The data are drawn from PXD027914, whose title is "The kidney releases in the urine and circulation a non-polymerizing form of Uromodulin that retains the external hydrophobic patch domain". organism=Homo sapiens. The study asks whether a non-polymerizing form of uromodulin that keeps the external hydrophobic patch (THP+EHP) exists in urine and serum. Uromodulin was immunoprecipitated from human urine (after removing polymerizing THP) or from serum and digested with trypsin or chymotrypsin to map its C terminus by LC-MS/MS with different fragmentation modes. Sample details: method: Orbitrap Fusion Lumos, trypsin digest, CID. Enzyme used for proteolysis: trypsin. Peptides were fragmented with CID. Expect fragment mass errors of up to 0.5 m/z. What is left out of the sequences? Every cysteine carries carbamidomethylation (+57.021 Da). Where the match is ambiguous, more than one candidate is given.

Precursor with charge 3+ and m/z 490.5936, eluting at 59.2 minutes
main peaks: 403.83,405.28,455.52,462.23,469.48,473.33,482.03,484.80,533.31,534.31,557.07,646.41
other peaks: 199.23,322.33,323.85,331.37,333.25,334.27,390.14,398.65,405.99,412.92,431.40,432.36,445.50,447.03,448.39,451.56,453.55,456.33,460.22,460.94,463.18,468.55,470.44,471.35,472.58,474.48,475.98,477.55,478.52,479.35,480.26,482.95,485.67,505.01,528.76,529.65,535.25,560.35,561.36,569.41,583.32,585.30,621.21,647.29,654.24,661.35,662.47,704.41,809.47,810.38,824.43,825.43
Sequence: KSSSGLTYIAEWK
How sure: firm, 99%
Mods: none | Molecular formula: C67H104N16O21 | Theoretical neutral mass: 1468.7562 Da | Error: +1.9 ppm | Species: Homo sapiens | Precursor neutral mass: 1468.759 Da
What each peak is:
199.23: b2-NH3
323.85: y5^2
331.37: b7^2
333.25: y2
390.14: b4
403.83: b8-H2O^2
405.28: y6^2
412.92: b8^2
462.23: y3
463.18: y3+i
469.48: b9^2
484.80: precursor-H2O^3
505.01: b10^2
533.31: y4
534.31: y4+i
560.35: b6
561.36: b6+i
569.41: b11^2
646.41: y5
647.29: y5+i
661.35: b7
809.47: y6
810.38: y6+i
824.43: b8
825.43: b8+i